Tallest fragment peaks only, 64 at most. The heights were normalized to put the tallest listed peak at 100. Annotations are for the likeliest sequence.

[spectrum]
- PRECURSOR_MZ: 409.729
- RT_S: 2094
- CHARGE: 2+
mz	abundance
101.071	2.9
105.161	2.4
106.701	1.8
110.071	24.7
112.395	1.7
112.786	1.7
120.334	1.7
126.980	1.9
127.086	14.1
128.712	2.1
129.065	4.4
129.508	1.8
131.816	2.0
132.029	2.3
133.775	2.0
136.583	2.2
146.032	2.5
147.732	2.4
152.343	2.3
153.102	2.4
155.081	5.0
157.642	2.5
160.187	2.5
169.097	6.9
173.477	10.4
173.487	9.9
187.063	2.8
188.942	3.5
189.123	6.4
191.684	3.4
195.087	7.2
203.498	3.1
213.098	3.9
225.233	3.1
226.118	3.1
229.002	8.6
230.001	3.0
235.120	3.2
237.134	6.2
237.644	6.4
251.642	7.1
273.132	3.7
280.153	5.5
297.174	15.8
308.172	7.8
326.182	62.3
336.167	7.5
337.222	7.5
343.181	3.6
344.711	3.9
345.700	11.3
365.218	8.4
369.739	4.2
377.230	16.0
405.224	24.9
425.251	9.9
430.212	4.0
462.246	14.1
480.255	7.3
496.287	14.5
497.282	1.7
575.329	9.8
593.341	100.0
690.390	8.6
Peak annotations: 189.123 y2, 326.182 y3, 425.251 y4, 496.287 y5, 593.341 y6, 297.174 y6^2+, 690.390 y7, 345.700 y7^2+, 129.065 b2, 226.118 b3, 308.172 y3-H2O, 101.071 a2, 127.086 internal-GP-CO, 155.081 internal-GP, 169.097 internal-PA, 195.087 internal-HG, 237.134 internal-VH, 365.218 internal-PPAV, 405.224 internal-PAVH, 462.246 internal-PAVHG, 110.071 imm(H)
Plausible peptides: {"AGPPAVHGL": 0.99}
Chemical formula: C37H59N11O10
Calculated mass: 817.4446 Da
Share of listed intensity explained: 66%
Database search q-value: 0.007
Source protein: SWI/SNF complex subunit SMARCC2 (SMARCC2, Q8TAQ2)
Residues: 978-986
Residues the ladder does not order: A1-G2, G8-L9

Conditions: The specimen is from Homo sapiens. Sample details: run type: fraction series; strain: SK-N-MC expressing HLA-A*02:01; material: cells; health: Ewing sarcoma; treatment: untreated; extract: HLA class I peptides (bb7.2 immunoprecipitation); fraction: 4. Was there a digestion step? No, the peptides were measured without protease treatment. The measurements were made on Orbitrap Fusion.